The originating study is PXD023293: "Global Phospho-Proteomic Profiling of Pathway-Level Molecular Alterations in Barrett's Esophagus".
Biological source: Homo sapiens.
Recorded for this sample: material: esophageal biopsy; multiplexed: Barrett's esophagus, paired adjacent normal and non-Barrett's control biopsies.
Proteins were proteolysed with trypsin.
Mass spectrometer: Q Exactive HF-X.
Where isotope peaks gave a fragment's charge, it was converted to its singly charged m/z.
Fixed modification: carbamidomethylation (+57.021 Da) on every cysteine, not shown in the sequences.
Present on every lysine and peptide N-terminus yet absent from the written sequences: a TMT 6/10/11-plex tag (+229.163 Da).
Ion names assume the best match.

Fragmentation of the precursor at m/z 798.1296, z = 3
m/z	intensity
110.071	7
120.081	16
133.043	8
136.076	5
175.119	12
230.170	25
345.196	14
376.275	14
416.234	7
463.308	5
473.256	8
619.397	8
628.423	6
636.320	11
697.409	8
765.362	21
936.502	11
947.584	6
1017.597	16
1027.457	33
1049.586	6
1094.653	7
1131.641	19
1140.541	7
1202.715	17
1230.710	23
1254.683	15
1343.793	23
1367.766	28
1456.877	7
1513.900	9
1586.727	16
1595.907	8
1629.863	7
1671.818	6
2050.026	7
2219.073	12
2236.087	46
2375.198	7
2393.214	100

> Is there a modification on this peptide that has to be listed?
No modification to report.

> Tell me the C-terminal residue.
Residue: lysine (K).

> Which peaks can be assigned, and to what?
230.170 → whole tag
345.196 → b1+
376.275 → y1+
619.397 → y4+
936.502 → y7+
1017.597 → b5+
1049.586 → y8+
1131.641 → b6+
1202.715 → a7+
1230.710 → b7+
1343.793 → b8+
1456.877 → b9+
1513.900 → b10+

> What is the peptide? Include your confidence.
DIKSDNVLLGMEGSVK [98%]

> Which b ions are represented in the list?
b1, b5, b6, b7, b8, b9 and b10.